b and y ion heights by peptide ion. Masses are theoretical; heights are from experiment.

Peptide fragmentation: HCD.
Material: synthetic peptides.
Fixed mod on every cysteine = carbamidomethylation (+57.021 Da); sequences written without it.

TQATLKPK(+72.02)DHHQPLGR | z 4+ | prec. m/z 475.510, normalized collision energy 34
175.119  20 <y1>
221.642  3 <y4++>
230.114  33 <b2>
232.140  9 <y2>
345.224  5 <y3>
354.201  19 <y6++>
419.555  4 <y10+++>
422.730  25 <y7++>
442.277  93 <y4>
462.253  7 <y11+++>
557.309  22 <y14+++>
570.336  28 <y5>
580.302  5 <y9++>
628.828  100 <y10++>
692.876  18 <y11++>
707.395  19 <y6>
749.418  9 <y12++>
844.454  8 <y7>
959.481  6 <y8>
1256.649  5 <y10>

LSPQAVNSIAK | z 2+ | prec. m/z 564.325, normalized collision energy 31
147.113  11 <y1>
201.123  14 <b2>
218.150  10 <y2>
298.176  2 <b3>
331.234  1 <y3>
415.740  2 <y8++>
418.266  3 <y4>
464.267  100 <y9++>
497.272  1 <b5>
507.783  5 <y10++>
532.309  7 <y5>
631.377  10 <y6>
702.414  40 <y7>
710.383  2 <b7>
830.473  15 <y8>
910.499  1 <b9>
927.526  16 <y9>
1014.558  2 <y10>

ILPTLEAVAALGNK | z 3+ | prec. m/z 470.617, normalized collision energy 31
147.113  17 <y1>
216.134  9 <y4++>
227.175  55 <b2>
251.653  4 <y5++>
261.156  19 <y2>
287.171  5 <y6++>
318.177  61 <y3>
324.228  1 <b3>
336.706  4 <y7++>
372.224  8 <y8++>
425.276  6 <b4>
431.261  59 <y4>
493.287  1 <y10++>
502.298  63 <y5>
538.360  6 <b5>
573.336  100 <y6>
592.338  36 <y12++>
648.880  1 <y13++>
667.403  14 <b6>
672.404  20 <y7>
738.440  26 <b7>
743.441  18 <y8>
837.508  1 <b8>
872.484  14 <y9>
908.545  4 <b9>
979.582  1 <b10>
985.568  19 <y10>
1086.615  10 <y11>

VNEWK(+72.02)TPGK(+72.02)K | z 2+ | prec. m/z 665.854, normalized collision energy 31
147.113  46 <y1>
214.119  100 <b2>
343.161  36 <b3>
347.229  17 <y2>
401.737  4 <y6++>
404.250  12 <y3>
501.303  71 <y4>
529.241  3 <b4>
559.298  3 <y8++>
602.351  61 <y5>
802.467  29 <y6>
988.546  24 <y7>
1117.589  22 <y8>

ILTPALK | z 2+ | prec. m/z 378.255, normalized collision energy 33
147.113  25 <y1>
214.647  2 <y4++>
227.175  21 <b2>
260.197  44 <y2>
328.223  3 <b3>
331.234  21 <y3>
428.287  100 <y4>
496.313  5 <b5>
529.334  49 <y5>
642.419  25 <y6>

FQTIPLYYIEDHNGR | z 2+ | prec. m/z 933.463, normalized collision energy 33
175.119  6 <y1>
232.140  1 <y2>
276.134  44 <b2>
346.183  3 <y3>
377.182  33 <b3>
483.242  34 <y4>
490.266  1 <b4>
583.765  3 <y9++>
598.269  7 <y5>
640.307  1 <y10++>
688.833  9 <y11++>
727.312  7 <y6>
745.375  1 <y12++>
840.396  8 <y7>
1003.459  17 <y8>
1166.522  14 <y9>
1279.607  6 <y10>
1376.659  100 <y11>
1489.743  3 <y12>
1590.791  7 <y13>